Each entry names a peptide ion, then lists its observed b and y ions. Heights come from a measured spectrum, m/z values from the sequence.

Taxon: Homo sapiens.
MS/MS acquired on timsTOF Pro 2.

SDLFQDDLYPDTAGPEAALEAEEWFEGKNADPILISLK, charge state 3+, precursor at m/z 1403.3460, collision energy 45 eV
1097.4786: 100 "b9"
772.9377: 93 "y14++"
573.3970: 80 "y5"
1399.7159: 66 "y26++"
898.5608: 64 "y8"
934.4153: 63 "b8"
347.2289: 61 "y3"
1655.7385: 57 "b30++"
1410.6060: 48 "b12"
1481.6431: 40 "b13"
1556.2797: 40 "y29++"
821.3312: 39 "b7"
706.3043: 35 "b6"
1694.3534: 35 "y31++"

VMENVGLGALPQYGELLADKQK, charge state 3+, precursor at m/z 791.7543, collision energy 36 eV
702.4145: 100 "y6"
751.9143: 100 "y13++"
815.9436: 98 "y15++"
695.3723: 90 "y12++"
950.5306: 89 "y18++"
231.1162: 87 "b2"
900.9963: 85 "y17++"
787.4329: 80 "y14++"
1072.0734: 80 "y20++"
275.1714: 73 "y2"
944.5411: 72 "y8"
743.3756: 67 "b7"
630.2916: 67 "b6"
1007.5520: 67 "y19++"
1389.7373: 65 "y12"
589.3304: 59 "y5"
573.2701: 56 "b5"
871.4342: 54 "b9"
474.2017: 41 "b4"
872.4856: 38 "y16++"
1001.5626: 36 "y9"
1164.6260: 24 "y10"
984.5182: 19 "b10"
800.3971: 15 "b8"

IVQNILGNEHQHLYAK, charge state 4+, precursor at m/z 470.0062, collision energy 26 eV
570.2833: 100 "y9++"
759.4148: 92 "y6"
631.3562: 80 "y5"
381.2133: 77 "y3"
598.7940: 75 "y10++"
455.2613: 48 "b4"
655.3360: 40 "y11++"

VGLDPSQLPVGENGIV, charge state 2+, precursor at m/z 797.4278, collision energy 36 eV
784.4199: 100 "y8"
1112.5946: 92 "y11"
385.2082: 68 "b4"
1363.6852: 67 "b14"
810.4356: 65 "b8"
907.4883: 62 "b9"
697.3515: 61 "b7"
897.5040: 52 "y9"
482.2609: 50 "b5"
1025.5626: 48 "y10"
588.2988: 45 "y6"
270.1812: 44 "b3"
402.2347: 43 "y4"
1006.5568: 42 "b10"
1063.5782: 39 "b11"
1306.6638: 34 "b13"
687.3672: 33 "y7"
1192.6208: 27 "b12"
569.2930: 6 "b6"
1209.6473: 4 "y12"

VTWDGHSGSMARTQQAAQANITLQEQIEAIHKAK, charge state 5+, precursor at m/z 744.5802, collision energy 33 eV
583.8300: 100 "y10++"
956.9396: 60 "b18++"
757.8439: 56 "b14++"
857.3917: 54 "b16++"
1049.4796: 50 "b20++"
892.9103: 49 "b17++"
704.4014: 49 "y12++"
1106.0216: 45 "b21++"
754.9252: 44 "y13++"
647.8593: 40 "y11++"
643.2908: 40 "b12++"
1003.5551: 38 "y18++"
868.4887: 37 "y15++"
1156.5454: 37 "b22++"
968.0366: 36 "y17++"
1508.8431: 35 "y13"
1562.2493: 32 "b29++"
667.4250: 30 "y6"
811.4672: 30 "y14++"
904.0073: 28 "y16++"
346.2449: 28 "y3"
1166.6528: 26 "y10"
1294.7114: 26 "y11"
519.3087: 26 "y9++"
1037.6102: 25 "y9"
483.3038: 22 "y4"
821.8732: 19 "b15++"
909.5516: 15 "y8"
796.4676: 5 "y7"
840.3635: 3 "b8"

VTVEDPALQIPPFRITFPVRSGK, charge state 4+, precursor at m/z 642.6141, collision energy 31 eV
751.4355: 100 "y13++"
702.9092: 71 "y12++"
807.9775: 67 "y14++"
1012.5938: 60 "y18++"
1070.1073: 43 "y19++"
872.0068: 42 "y15++"

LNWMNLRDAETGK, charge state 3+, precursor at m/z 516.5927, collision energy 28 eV
660.8219: 100 "y11++"
502.2620: 64 "y9++"
567.7822: 37 "y10++"
776.3897: 35 "y7"
717.8433: 27 "y12++"
701.3326: 25 "b12++"
445.2405: 23 "y8++"
305.1819: 21 "y3"
414.2136: 20 "b3"
228.1343: 19 "b2"
1243.5889: 17 "b10"
1134.5571: 17 "y10"
1320.6365: 16 "y11"
659.2970: 15 "b5"
1003.5167: 13 "y9"
505.2617: 11 "y5"
434.2245: 9 "y4"

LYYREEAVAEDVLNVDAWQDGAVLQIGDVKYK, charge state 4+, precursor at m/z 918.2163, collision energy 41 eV
709.3879: 100 "y6"
925.4414: 80 "b7"
1003.0231: 76 "y18++"
612.7984: 73 "b10++"
895.9754: 73 "y16++"
953.4889: 72 "y17++"
719.8461: 69 "b12++"
670.3119: 67 "b11++"
833.4096: 64 "b14++"
725.3617: 64 "b5"
512.7585: 60 "b8++"
767.4172: 58 "y14++"
860.4568: 56 "y15++"
1060.0446: 54 "y19++"
645.8745: 52 "y12++"
1223.6343: 52 "y22++"
548.2771: 49 "b9++"
1116.5865: 48 "y20++"
537.3395: 46 "y4"
355.1976: 45 "y6++"
882.9438: 41 "b15++"
438.2711: 40 "y3"
1162.6830: 39 "y10"
1166.1208: 39 "y21++"
1438.6849: 39 "b12"
1095.5470: 38 "b9"
776.3881: 37 "b13++"
950.5306: 33 "y8"
596.3191: 31 "b4"
1063.6146: 29 "y9"
1024.5098: 19 "b8"
1339.6165: 16 "b11"

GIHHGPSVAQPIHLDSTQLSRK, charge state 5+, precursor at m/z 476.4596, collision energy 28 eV
686.3369: 100 "b7"
592.8228: 82 "y10++"
343.6721: 79 "b7++"
631.3886: 69 "y5"
524.2933: 67 "y9++"
649.3647: 63 "y11++"
934.4952: 62 "y8"
445.2306: 61 "b4"
502.2521: 59 "b5"
666.3520: 59 "b13++"
732.4363: 57 "y6"
890.4892: 54 "y16++"
697.8912: 51 "y12++"
390.2459: 47 "y3"
503.3300: 47 "y4"
1394.7750: 44 "y12"
1047.5793: 39 "y9"
785.4053: 31 "b8"
856.4424: 27 "b9"